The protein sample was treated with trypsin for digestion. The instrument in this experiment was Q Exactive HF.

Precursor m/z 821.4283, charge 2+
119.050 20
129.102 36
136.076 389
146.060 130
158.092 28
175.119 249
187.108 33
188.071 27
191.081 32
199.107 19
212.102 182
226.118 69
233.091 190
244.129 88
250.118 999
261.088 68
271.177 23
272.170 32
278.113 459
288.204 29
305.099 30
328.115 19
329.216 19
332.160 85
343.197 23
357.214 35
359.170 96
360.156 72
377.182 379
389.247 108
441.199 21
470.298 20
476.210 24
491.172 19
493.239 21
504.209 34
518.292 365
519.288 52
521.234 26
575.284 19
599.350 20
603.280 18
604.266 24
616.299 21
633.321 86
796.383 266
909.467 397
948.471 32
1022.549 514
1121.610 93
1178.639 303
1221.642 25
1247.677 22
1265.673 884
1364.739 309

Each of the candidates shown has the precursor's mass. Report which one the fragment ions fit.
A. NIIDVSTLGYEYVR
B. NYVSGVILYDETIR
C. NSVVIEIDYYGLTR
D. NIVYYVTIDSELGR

Answer: B (NYVSGVILYDETIR). Counting the matched b and y ions gives 1 for A, 15 for B, 2 for C and 1 for D.

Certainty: almost certain
Marked peaks: y1 at 175.119 | y2 at 288.204 | y3 at 389.247 | y4 at 518.292 | y5 at 633.321 | y6 at 796.383 | y7 at 909.467 | y8 at 1022.549 | y9 at 1121.610 | y10 at 1178.639 | y11 at 1265.673 | y12 at 1364.739 | b2 at 278.113 | b3 at 377.182 | b5 at 521.234 | y1-NH3 at 158.092 | y2-NH3 at 271.177 | y5-NH3 at 616.299 | b2-NH3 at 261.088 | b3-H2O at 359.170 | b3-NH3 at 360.156 | b5-NH3 at 504.209 | b6-NH3 at 603.280 | a2 at 250.118 | a5 at 493.239 | int VS at 187.108 | int VSG-H2O at 226.118 | int VSG at 244.129 | int VSGV at 343.197 | int SGVI at 357.214 | immonium Y at 136.076